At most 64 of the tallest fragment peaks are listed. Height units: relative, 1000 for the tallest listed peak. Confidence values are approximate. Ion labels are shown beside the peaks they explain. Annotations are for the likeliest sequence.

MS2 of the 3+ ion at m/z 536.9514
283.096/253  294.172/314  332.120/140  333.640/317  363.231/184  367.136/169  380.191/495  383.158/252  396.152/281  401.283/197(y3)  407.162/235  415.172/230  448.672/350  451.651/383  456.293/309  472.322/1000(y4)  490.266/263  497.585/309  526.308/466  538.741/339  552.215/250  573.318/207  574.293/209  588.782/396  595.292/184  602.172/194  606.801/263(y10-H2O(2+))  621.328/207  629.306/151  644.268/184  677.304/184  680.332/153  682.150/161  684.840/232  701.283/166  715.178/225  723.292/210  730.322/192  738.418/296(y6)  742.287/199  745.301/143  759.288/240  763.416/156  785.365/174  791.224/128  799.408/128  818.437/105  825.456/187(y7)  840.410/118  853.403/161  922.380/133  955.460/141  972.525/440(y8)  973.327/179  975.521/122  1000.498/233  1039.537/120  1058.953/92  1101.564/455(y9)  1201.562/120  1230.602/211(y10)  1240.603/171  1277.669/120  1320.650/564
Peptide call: KIHEEFSEHALLR (prob. 99%)
Formula: C72H113N21O21
Theoretical neutral mass: 1607.8420 Da
Mass error: -6.0 ppm
Matched intensity: 20%
Cleavages seen: 7 of 12
From protein: Exosome complex exonuclease RRP44 (Dis3, Q9CSH3)
Organism: Mus musculus
Residues whose order the peaks leave open: K1-H3, E8-H9, L11-R13

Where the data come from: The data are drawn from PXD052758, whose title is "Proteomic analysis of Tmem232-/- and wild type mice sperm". The sample was sourced from Mus musculus. Sample details: material: sperm from caudal epididymis; time: 8 weeks old; multiplexed genotypes: Tmem232 knockout and wild type. Digestion of the proteins employed trypsin. Measured on timsTOF Pro. Fragment m/z values are singly charged equivalents where a charge could be assigned, and as recorded otherwise.